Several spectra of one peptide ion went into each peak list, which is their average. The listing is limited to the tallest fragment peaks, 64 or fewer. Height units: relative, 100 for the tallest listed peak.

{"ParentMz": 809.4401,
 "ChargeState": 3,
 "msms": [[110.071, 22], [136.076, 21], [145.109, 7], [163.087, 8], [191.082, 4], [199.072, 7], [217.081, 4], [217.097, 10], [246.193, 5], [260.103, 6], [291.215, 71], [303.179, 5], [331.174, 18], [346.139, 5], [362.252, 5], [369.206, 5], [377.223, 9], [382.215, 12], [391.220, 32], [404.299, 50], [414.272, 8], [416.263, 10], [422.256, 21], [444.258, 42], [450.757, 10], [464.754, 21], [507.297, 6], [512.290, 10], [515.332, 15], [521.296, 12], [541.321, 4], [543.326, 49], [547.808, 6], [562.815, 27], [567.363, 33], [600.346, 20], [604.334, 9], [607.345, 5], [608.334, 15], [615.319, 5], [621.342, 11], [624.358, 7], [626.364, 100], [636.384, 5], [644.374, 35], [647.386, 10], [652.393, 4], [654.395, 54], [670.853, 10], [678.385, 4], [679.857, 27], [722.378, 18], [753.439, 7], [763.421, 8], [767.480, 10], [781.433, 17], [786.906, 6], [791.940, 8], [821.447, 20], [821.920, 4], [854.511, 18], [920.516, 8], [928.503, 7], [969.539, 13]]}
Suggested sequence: (+144.10)-GELVTHFLTTDVDSLSYLK(+144.10)
Conf.: almost certain
Lower-ranked matches: none found
PTMs: an iTRAQ 4-plex tag on the N-terminus and an iTRAQ 4-plex tag on K19 | Formula: C105[13C]6H176N24[15N]2O34 | Calculated monoisotopic mass: 2425.2984 Da | Share of listed intensity explained: 75% | Backbone bonds with an ion: 15 of 18
Peaks accounted for: y1 = 291.22, y2 = 404.30, y3 = 567.36, y4 = 654.40, y5 = 767.48, y6 = 854.51, y7 = 969.54, b2 = 331.17, b3 = 444.26, b4 = 543.33, b5 = 644.37, b6 = 781.43, b6^2+ = 391.22, b7 = 928.50, b7^2+ = 464.75, b8^2+ = 521.30, b11^2+ = 679.86, b13^2+ = 786.91, y4-H2O = 636.38, b5-H2O = 626.36, b6-H2O = 763.42, b6-H2O^2+ = 382.22, b8-H2O^2+ = 512.29, b9-H2O^2+ = 562.82, b11-H2O^2+ = 670.85, a2 = 303.18, a3 = 416.26, a4 = 515.33, a6 = 753.44, int TD-H2O = 199.07, int TD = 217.08, immonium H = 110.07, immonium Y = 136.08, tag ion = 145.11

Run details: The sample under study is from Plasmodium falciparum. Fragmentation by HCD.